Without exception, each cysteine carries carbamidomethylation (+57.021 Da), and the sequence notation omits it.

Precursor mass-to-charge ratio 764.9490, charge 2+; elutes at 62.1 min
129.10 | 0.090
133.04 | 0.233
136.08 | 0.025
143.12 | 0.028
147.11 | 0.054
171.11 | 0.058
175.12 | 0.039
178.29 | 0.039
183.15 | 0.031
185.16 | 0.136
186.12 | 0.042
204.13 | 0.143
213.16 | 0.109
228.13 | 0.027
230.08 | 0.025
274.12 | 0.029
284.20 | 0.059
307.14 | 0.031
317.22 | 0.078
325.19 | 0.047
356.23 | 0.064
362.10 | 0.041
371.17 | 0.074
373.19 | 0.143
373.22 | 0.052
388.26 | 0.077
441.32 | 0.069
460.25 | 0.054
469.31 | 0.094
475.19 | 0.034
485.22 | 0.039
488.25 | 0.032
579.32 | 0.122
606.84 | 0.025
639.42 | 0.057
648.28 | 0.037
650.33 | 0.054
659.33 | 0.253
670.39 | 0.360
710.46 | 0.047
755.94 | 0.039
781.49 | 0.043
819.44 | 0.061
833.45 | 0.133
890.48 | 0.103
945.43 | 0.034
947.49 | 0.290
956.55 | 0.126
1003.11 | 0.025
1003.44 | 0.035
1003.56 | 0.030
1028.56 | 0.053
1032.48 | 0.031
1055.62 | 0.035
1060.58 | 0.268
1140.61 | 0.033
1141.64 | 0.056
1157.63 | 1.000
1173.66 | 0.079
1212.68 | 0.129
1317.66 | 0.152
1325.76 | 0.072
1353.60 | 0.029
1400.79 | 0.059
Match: KGGLIGLAACSIALGK (confidence 99%)
Modified residues: only the fixed ones
Chemical formula: C67H121N19O19S
Mass error: +1.8 ppm
Cleavages seen: 13 of 15
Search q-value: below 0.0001
From protein: Protein VAC14 homolog (VAC14, Q08AM6)
Position in protein: 70-85
Neutral mass: 1527.883 Da
Residues the ladder does not order: G3-L4, C10-S11
Peaks accounted for:
ion	m/z
y_1-H2O+	129.10
imm C(cam)	133.04
y_1+	147.11
b_2+	186.12
y_2+	204.13
internal GGL	228.13
internal GLI	284.20
y_3+	317.22
b_4+	356.23
y_4+	388.26
a_5+	441.32
b_5+	469.31
b_13++	606.84
b_7+	639.42
b_8+	710.46
precursor-H2O++	755.94
b_9+	781.49
y_8+	819.44
y_9+	890.48
y_10+	1003.56
b_11+	1028.56
y_11+	1060.58
b_12+	1141.64
y_12+	1173.66
b_13+	1212.68
b_14+	1325.76
y_15+	1400.79

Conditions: In terms of species, the sample is from Homo sapiens. Enzyme used for proteolysis: trypsin. The measurements used Orbitrap Fusion Lumos as the mass spectrometer and HCD for fragmentation.